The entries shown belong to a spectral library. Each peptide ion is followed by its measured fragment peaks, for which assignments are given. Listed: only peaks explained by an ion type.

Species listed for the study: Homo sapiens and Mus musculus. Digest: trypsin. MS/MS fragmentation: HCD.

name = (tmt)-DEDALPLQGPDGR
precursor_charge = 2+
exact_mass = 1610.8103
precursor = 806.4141
[158.092,8] <y1-NH3+>
[175.118,24] <y1+>
[230.169,85] <intact tag>
[232.139,100] <y2+>
[270.108,8] <int. GPD>
[339.202,11] <int. PLQ>
[345.196,28] <b1+>
[427.194,12] <y4-NH3+>
[484.218,13] <y5-NH3+>
[501.238,13] <y5+>
[589.264,94] <b3+>
[660.301,59] <b4+>
[745.390,16] <a5+>
[773.386,66] <b5+>
[839.438,26] <y8+>
[952.513,10] <y9+>
[1023.550,44] <y10+>
[1138.566,15] <y11+>
[1267.624,24] <y12+>
ID confidence: high

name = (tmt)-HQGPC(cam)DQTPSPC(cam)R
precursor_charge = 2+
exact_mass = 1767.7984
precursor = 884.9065
[175.118,16] <y1+>
[230.169,100] <intact tag>
[339.234,21] <a1+>
[367.227,73] <b1+>
[415.174,36] <y3-NH3+>
[467.286,14] <a2+>
[495.284,41] <b2+>
[552.310,18] <b3+>
[616.286,34] <y5+>
[845.389,72] <y7+>
[924.405,40] <b6+>
[1217.505,22] <y10+>
[1274.525,57] <y11+>
[1385.545,29] <y12-NH3+>
[1402.562,19] <y12+>
ID confidence: high

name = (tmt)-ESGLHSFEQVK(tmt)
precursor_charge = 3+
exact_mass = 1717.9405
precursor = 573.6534
[110.071,60] <Imm-H>
[120.081,4] <Imm-F>
[207.113,12] <int. SF-CO>
[225.098,6] <int. HS>
[230.170,32] <intact tag>
[235.108,5] <int. SF>
[240.098,3] <int. EQ-H2O>
[258.108,3] <int. EQ>
[331.218,3] <a1+>
[359.213,6] <b1+>
[376.276,58] <y1+>
[377.208,38] <b5++>
[411.719,31] <b6-H2O++>
[420.724,34] <b6++>
[446.245,4] <b2+>
[475.274,4] <a3+>
[475.344,37] <y2+>
[485.254,8] <b3-H2O+>
[494.259,3] <b7++>
[503.266,38] <b3+>
[549.776,4] <b8-H2O++>
[550.278,4] <b8-H2O++ isotope>
[558.780,9] <b8++>
[585.391,3] <y3-H2O+>
[586.378,13] <y3-NH3+>
[588.355,34] <a4+>
[603.402,26] <y3+>
[616.350,100] <b4+>
[622.809,4] <b9++>
[714.435,6] <y4-H2O+>
[725.412,5] <a5+>
[732.444,24] <y4+>
[753.408,8] <b5+>
[879.513,12] <y5+>
[966.544,10] <y6+>
[967.547,12] <y6+ isotope>
ID confidence: high

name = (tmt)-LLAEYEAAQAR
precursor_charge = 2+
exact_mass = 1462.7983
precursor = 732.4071
[136.075,26] <Imm-Y>
[158.091,9] <y1-NH3+>
[175.118,38] <y1+>
[230.169,100] <intact tag>
[315.257,27] <a1+>
[343.253,50] <b1+>
[428.342,7] <a2+>
[445.250,9] <y4+>
[456.336,24] <b2+>
[516.286,26] <y5+>
[527.373,14] <b3+>
[656.415,25] <b4+>
[723.395,11] <prec-H2O++>
[819.485,17] <b5+>
[937.438,14] <y8+>
[948.518,23] <b6+>
[1008.469,32] <y9+>
[1019.549,14] <b7+>
[1090.588,18] <b8+>
[1121.555,41] <y10+>
ID confidence: high

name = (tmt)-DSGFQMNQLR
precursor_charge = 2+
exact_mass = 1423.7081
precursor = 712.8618
[120.080,11] <Imm-F>
[158.092,15] <y1-NH3+>
[175.118,66] <y1+>
[230.169,100] <intact tag>
[243.108,8] <int. NQ>
[246.090,5] <int. MN>
[271.177,7] <y2-NH3+>
[276.133,7] <int. FQ>
[288.202,6] <y2+>
[345.197,34] <b1+>
[374.151,6] <int. QMN>
[399.232,4] <y3-NH3+>
[404.233,9] <a2+>
[416.265,5] <y3+>
[432.229,10] <b2+>
[489.250,29] <b3+>
[513.278,8] <y4-NH3+>
[530.301,5] <y4+>
[608.323,17] <a4+>
[636.319,38] <b4+>
[661.346,6] <y5+>
[704.354,9] <prec-NH3++>
[736.379,16] <a5+>
[764.375,56] <b5+>
[789.390,6] <y6+>
[867.417,6] <a6+>
[895.417,16] <b6+>
[936.473,6] <y7+>
[993.495,15] <y8+>
[1009.461,16] <b7+>
[1080.521,46] <y9+>
[1137.514,8] <b8+>
[1250.586,14] <b9+>
ID confidence: high

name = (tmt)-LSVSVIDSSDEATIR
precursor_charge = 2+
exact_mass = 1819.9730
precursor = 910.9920
[157.108,4] <y1-H2O+>
[158.092,6] <y1-NH3+>
[175.119,38] <y1+>
[230.170,100] <intact tag>
[271.174,5] <y2-NH3+>
[288.203,7] <y2+>
[315.260,25] <a1+>
[332.108,5] <int. SDE>
[343.255,44] <b1+>
[372.224,7] <y3-NH3+>
[402.292,7] <a2+>
[403.144,7] <int. SDEA>
[430.287,43] <b2+>
[460.287,27] <y4+>
[501.362,10] <a3+>
[511.345,6] <b3-H2O+>
[529.355,25] <b3+>
[588.389,5] <a4+>
[589.331,64] <y5+>
[598.377,8] <b4-H2O+>
[616.388,36] <b4+>
[687.462,6] <a5+>
[697.445,8] <b5-H2O+>
[715.456,24] <b5+>
[791.383,5] <y7+>
[828.539,13] <b6+>
[860.408,6] <y8-H2O+>
[878.421,60] <y8+>
[901.991,18] <prec-H2O++>
[943.566,29] <b7+>
[993.444,13] <y9+>
[1106.531,14] <y10+>
[1205.599,9] <y11+>
[1232.661,16] <b10+>
[1292.629,27] <y12+>
[1361.700,11] <b11+>
[1391.696,11] <y13+>
[1478.735,32] <y14+>
ID confidence: high